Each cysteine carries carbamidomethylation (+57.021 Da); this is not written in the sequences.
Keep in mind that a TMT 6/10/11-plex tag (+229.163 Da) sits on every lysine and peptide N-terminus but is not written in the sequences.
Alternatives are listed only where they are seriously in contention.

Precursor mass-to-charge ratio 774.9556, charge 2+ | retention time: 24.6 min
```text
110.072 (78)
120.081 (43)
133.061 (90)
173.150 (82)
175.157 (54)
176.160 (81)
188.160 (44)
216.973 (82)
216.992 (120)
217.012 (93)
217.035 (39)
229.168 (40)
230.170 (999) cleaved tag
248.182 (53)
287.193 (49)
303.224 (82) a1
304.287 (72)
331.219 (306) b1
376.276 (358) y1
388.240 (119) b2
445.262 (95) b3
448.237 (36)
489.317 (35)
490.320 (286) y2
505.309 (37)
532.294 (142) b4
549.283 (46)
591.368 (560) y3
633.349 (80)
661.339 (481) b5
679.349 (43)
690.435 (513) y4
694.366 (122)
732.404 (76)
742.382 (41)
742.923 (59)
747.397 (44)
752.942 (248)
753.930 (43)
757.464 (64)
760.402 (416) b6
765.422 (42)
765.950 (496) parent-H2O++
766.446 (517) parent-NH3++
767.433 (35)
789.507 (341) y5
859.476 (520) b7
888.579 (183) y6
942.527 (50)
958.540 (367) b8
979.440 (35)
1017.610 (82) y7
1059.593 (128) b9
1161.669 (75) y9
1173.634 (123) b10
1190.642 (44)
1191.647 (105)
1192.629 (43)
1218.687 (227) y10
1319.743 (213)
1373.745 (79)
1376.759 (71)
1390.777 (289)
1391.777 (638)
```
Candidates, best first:
- TGGSEVVVTNK: very strong
Modified residues: only the fixed ones | Molecular formula: C61[13C]8H119N15[15N]2O22 | Theoretical neutral mass: 1547.8925 Da | Intensity explained: 67% | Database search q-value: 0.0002 | Precursor neutral mass: 1547.897 Da | Order not shown by the fragments: none

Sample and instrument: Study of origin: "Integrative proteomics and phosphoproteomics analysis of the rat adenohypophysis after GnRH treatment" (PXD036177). The origin of the sample is Rattus norvegicus. Sample conditions: material: adenohypophysis; multiplexed conditions: negative control and GnRH (gonadorelin) treated. Protein cleavage by trypsin. For these measurements the instrument was Q Exactive HF and fragmentation was done by HCD.